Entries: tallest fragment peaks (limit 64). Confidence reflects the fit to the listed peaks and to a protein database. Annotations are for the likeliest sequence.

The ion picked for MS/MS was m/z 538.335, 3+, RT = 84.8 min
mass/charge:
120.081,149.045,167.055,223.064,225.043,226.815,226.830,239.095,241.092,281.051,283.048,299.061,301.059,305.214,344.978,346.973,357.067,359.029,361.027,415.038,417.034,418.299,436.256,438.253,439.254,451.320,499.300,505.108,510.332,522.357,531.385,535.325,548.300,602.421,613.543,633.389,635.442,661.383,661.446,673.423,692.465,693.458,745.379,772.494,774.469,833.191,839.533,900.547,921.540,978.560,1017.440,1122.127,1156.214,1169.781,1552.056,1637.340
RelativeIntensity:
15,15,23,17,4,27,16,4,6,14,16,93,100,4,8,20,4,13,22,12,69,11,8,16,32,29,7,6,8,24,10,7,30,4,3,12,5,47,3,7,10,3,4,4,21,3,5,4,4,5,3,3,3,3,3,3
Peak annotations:
* 120.08 = immonium F
* 305.21 = tag ion
* 451.32 = y(1)+
* 522.36 = y(2)+
* 548.30 = b(2)+
* 633.39 = a(3)+
* 635.44 = y(3)+
* 661.38 = b(3)+
* 692.47 = y(4)+
* 774.47 = b(4)+
* 839.53 = y(5)+
* 921.54 = b(5)+
* 978.56 = b(6)+
Interpretation: (+304.21)-ENILFGLAK(+304.21) - 0.99
Modifications: a TMTpro tag on the N-terminus and a TMTpro tag on K9
Elemental formula: C63[13C]14H127N13[15N]4O19
Theoretical neutral mass: 1611.9845 Da
Share of listed intensity explained: 25%
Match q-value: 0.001
Precursor neutral mass: 1611.983 Da
Order taken from the database: E1-N2

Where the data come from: enzyme=trypsin. Run on Orbitrap Fusion Lumos.